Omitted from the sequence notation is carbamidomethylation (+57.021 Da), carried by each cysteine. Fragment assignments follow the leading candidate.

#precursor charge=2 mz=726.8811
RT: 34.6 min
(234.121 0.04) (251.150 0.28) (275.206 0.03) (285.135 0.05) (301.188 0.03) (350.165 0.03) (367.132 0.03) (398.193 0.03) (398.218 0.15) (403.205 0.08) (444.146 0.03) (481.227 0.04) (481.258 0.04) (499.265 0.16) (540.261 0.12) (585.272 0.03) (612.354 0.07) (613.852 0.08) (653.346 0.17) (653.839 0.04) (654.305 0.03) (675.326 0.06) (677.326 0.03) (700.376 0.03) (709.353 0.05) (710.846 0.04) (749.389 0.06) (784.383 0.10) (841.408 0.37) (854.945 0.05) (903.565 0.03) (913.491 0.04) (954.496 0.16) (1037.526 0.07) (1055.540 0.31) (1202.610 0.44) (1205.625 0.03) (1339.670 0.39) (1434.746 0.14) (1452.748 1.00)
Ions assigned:
* 251.150 = b2
* 285.135 = internal-HF
* 398.218 = b3
* 403.205 = y3
* 481.258 = b4-18
* 499.265 = b4
* 540.261 = y4
* 612.354 = b5
* 653.346 = y5
* 784.383 = y6
* 841.408 = y7
* 913.491 = b8
* 954.496 = y8
* 1037.526 = y9-18
* 1055.540 = y9
* 1202.610 = y10
* 1339.670 = y11
* 1452.748 = prec
Proposed sequence: LHFTLGMLHNNR
Match confidence: confident
PTMs: none | Error: +1.4 ppm | Explained intensity: 81% | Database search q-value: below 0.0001 | Species: Caulobacter vibrioides | Neutral mass: 1451.748 Da

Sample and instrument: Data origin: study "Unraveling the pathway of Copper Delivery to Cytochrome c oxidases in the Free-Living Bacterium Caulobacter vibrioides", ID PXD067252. Derived from Caulobacter vibrioides NA1000. The sample: strain: NA1000; material: whole cells. Protein digestion was performed with trypsin. The spectra were recorded on timsTOF Pro.